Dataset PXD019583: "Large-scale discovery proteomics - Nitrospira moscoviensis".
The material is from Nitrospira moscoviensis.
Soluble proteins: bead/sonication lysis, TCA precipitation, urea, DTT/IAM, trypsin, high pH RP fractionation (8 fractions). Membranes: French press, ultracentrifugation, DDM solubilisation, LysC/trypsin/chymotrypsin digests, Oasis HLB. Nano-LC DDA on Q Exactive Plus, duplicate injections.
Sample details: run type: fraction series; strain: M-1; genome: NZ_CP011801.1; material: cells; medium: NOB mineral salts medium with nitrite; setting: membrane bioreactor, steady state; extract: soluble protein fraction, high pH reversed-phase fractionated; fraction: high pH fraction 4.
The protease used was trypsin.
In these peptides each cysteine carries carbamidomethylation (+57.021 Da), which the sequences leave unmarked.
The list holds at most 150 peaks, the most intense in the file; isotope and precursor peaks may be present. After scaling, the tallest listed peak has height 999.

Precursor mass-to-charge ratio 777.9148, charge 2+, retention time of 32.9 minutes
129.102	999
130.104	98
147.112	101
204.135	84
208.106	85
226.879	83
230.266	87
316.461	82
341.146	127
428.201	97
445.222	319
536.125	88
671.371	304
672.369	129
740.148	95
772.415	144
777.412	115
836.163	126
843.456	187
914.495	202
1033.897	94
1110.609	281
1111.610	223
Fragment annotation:
- y1, 147.11
- y6, 671.37
- y7, 772.42
- y8, 843.46
- y9, 914.50
- y11, 1110.61
- b4, 445.22
- y1-H2O, 129.10
- b4-NH3, 428.20
- internal PEN, 341.15
- y1-H2O+i, 130.10
- y6+i, 672.37
- y11+i, 1111.61
Potential peptides:
#1 AMKNPVAATPENIAK 0.90
Chemical formula: C67H115N19O21S; Theoretical neutral mass: 1553.8236 Da; Error: -5.5 ppm; Explained intensity: 77%; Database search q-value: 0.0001; Protein match: Putative Monoheme cytochrome c (NITMOv2_3685, A0A0K2GHH6); Organism: Nitrospira moscoviensis; Order not shown by the fragments: A1-N4, P5-V6, P10-A14